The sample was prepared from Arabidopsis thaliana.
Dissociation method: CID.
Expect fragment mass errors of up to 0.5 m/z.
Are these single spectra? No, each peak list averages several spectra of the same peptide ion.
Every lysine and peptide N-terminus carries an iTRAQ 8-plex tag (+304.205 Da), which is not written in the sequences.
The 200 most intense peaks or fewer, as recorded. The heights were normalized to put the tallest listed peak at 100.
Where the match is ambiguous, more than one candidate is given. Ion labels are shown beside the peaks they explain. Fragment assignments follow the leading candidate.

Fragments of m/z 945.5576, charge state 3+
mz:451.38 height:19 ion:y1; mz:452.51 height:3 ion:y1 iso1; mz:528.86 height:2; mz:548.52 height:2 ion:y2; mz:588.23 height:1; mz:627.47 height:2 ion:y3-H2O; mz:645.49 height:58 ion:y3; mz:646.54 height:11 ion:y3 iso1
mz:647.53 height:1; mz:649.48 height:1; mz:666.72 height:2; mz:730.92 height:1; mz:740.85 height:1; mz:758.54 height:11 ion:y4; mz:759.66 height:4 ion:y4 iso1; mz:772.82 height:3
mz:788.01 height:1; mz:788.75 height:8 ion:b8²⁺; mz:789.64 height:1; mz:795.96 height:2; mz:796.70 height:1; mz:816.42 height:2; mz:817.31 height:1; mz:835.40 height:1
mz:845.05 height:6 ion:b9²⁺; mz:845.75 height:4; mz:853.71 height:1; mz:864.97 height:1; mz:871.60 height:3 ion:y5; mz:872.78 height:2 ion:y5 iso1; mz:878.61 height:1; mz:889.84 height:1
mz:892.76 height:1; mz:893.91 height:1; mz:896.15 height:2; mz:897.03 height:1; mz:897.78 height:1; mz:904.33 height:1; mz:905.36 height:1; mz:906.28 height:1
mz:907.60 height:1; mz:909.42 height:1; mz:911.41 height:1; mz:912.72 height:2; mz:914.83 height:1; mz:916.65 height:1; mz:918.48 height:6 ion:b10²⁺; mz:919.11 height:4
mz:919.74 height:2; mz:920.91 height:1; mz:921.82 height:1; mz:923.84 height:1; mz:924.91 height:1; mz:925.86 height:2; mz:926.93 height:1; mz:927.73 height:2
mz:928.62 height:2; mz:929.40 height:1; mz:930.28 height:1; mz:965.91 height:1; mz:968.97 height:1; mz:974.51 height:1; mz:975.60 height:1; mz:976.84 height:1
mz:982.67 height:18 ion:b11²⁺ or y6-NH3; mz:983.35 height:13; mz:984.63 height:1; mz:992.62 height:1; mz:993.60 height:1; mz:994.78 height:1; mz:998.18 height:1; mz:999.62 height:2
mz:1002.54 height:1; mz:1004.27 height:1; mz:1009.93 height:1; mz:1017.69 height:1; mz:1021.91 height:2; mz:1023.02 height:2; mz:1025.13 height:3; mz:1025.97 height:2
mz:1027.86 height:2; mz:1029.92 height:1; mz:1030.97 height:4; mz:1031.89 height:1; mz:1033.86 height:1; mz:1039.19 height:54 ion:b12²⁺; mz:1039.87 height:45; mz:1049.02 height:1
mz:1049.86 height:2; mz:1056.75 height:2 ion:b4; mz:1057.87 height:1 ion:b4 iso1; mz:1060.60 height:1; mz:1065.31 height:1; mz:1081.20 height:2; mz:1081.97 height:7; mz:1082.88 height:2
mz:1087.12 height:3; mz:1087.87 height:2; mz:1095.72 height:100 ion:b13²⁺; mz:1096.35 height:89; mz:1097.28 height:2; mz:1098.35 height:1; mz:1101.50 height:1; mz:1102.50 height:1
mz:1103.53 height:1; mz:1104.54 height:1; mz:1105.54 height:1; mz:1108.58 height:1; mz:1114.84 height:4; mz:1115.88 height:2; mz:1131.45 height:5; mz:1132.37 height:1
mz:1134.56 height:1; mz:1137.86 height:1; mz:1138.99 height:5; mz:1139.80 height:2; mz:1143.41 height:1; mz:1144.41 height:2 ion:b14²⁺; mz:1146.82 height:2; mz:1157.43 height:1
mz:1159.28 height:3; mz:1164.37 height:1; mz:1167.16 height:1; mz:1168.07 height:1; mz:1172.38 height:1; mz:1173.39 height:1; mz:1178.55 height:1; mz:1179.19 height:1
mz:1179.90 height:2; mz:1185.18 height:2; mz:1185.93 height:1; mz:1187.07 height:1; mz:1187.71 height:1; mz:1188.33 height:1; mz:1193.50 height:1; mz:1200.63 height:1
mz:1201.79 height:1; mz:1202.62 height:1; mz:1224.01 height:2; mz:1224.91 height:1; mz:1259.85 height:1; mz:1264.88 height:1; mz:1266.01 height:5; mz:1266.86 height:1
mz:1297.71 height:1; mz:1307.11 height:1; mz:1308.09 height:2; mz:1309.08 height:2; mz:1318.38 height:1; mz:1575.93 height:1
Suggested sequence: GFKDQIYDIFQLLPPK
Est. probability: 99%
Mods: only the fixed ones
Theoretical neutral mass: 2833.6510 Da
Intensity explained: 48%